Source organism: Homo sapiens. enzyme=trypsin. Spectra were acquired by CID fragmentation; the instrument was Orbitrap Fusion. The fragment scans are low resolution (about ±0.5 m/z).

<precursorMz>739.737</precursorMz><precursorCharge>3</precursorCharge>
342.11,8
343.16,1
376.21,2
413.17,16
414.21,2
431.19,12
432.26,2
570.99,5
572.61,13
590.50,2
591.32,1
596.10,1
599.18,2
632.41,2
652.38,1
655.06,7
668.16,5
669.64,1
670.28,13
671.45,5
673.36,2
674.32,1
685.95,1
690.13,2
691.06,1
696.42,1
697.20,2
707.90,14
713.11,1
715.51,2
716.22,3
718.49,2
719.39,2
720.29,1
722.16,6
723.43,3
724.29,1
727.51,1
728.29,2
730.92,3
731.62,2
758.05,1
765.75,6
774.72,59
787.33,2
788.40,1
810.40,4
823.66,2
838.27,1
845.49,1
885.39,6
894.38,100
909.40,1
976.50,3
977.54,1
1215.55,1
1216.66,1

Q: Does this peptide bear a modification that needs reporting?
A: The answer is yes: acetylation on the N-terminus, acetylation on K16 and a TMT 6/10/11-plex tag on K20.

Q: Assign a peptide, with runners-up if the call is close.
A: [+42.0106]-SETAPAAPAAPAPAEK[+42.0106]TPVK[+229.1629]
Estimated confidence: very strong, 99%

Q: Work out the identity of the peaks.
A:
894.38	y16++
774.72	y13++
413.17	b4-H2O
670.28	b7
572.61	y3
431.19	b4
342.11	b3-H2O
655.06	y10++
671.45	b7 13C
570.99	y8++
673.36	y4
823.66	b17++
414.21	b4-H2O 13C
376.21	y1
432.26	b4 13C
674.32	y4 13C

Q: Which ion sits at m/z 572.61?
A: That peak, m/z 572.61, is y3: the last 3 residues (PVK), charge 1+.

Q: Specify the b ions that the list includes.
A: b4, b7 and b17.